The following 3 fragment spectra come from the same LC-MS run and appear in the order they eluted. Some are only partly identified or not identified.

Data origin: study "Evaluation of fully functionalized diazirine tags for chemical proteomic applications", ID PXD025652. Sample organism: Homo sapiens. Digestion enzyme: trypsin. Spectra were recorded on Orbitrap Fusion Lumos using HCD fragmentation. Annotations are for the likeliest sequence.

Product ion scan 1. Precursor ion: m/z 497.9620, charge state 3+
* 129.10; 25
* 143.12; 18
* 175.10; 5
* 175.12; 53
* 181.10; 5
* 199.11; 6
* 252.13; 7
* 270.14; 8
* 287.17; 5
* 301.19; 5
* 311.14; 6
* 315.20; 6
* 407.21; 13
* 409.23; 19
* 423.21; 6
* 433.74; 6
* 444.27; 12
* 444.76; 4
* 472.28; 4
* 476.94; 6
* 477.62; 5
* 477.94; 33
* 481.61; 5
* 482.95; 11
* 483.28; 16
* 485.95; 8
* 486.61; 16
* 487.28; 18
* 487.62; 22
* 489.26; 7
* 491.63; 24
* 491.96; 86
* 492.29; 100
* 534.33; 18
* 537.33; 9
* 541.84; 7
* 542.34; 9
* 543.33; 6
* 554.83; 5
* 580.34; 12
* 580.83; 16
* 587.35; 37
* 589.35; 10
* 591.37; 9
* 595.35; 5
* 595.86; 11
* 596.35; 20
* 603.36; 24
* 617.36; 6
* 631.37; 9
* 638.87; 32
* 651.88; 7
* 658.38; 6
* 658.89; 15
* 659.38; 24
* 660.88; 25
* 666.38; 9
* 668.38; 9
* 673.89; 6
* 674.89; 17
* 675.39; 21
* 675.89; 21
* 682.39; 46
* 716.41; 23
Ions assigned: y1 +R = 175.12, y3 +PH = 409.23, y10^2 = 554.83, y11^2 +P = 603.36, y12^2 +A = 638.87, y13^2 +S = 682.39, b3 +KSA = 287.17, b13^2 = 659.38, b2-NH3 = 199.11, b3-NH3 = 270.14, p-H2O^3 = 491.96, p-NH3^3 = 492.29
Peptide: KSAPSTGGVK(me3)KPHR
Probability: 0.70
Lower-ranked matches: KSAPSTGGVKK(me3)PHR 0.10; anything else 0.20
Precursor neutral mass: 1490.864 Da

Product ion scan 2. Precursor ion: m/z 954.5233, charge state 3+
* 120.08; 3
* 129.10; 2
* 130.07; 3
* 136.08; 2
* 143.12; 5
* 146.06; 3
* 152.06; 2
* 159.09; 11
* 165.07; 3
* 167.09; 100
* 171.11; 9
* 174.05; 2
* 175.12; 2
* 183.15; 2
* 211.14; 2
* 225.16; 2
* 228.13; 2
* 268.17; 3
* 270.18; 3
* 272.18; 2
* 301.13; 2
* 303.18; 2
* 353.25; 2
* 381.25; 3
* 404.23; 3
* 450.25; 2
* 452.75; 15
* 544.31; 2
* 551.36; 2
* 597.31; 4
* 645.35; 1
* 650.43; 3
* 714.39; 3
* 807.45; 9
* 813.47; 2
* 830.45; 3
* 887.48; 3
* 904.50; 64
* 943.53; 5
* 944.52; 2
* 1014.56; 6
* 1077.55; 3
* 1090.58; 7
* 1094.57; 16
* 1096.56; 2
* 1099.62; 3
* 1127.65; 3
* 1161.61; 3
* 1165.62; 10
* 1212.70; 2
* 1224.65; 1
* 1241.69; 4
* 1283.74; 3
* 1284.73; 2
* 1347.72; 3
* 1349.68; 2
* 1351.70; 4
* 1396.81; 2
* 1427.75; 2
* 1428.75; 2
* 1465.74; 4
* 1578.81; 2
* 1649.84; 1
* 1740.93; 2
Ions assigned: y1 +R = 175.12, y3 +GA = 303.18, y4 +F = 450.25, y5 +F = 597.31, y7 +PI = 807.45, y7^2 = 404.23, y8 +P = 904.50, y8^2 = 452.75, y9 +W(kyn) = 1094.57, y10 +A = 1165.62, y11 +W = 1351.70, y12 +N = 1465.74, y13 +L = 1578.81, y14 +A = 1649.84, b2 +AV = 171.11, b3 +V = 270.18, b7 = 650.43, b11 = 1099.62, b12 +L = 1212.70, b13 +A = 1283.74, b14 +L = 1396.81, y8-NH3 = 887.48, y9-NH3 = 1077.55, a2 = 143.12, internal PL-CO = 183.15, internal PL = 211.14, internal LN = 228.13, internal PLG = 268.17, internal NW = 301.13, internal PLGL = 381.25, internal PLGLY = 544.31, imm F = 120.08, imm Y = 136.08, imm W = 159.09
Peptide: AVVPLGLYTGQLALNWAW(kyn)PPIFFGAR
Probability: 0.90
Modified residues: oxidation to kynurenine on W18
Precursor neutral mass: 2860.548 Da

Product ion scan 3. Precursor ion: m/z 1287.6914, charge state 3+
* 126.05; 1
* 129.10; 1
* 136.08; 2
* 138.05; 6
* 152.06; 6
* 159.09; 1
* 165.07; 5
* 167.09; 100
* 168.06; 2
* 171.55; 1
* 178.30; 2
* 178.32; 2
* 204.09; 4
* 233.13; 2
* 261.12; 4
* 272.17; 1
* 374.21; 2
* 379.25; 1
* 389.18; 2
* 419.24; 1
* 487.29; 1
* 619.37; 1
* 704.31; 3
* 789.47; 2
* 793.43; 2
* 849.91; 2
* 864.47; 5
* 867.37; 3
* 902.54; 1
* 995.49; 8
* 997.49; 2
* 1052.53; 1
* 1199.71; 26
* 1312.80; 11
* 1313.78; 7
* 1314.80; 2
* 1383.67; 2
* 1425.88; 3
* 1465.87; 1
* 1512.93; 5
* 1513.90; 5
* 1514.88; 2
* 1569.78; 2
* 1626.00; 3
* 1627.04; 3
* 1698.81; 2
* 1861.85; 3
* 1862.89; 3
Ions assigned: y2 +PR = 272.17, y3 +F = 419.24, y5 +LS = 619.37, y7 +GL = 789.47, y8 +L = 902.54, y11 +PSL = 1199.71, y12 +L = 1312.80, y13 +I = 1425.88, y14 +S = 1512.93, y15 +L = 1626.00, b7 = 793.43, b8 +A = 864.47, b9 +M = 995.49, b12 +PYQ = 1383.67, b13 +W = 1569.78, b14 +E = 1698.81, b14^2 = 849.91, b15 +Y = 1861.85, internal PYL = 374.21, internal PYQ = 389.18, internal PYLL = 487.29, internal PYQWEY = 867.37, imm Y = 136.08, imm W = 159.09
Peptide: LLSHDQVAMPYQWEYPYLLSILPSLLGLLSFPR isolated at M+1
Probability: 0.99
Modified residues: none
Precursor neutral mass: 3860.052 Da (M+1 peak)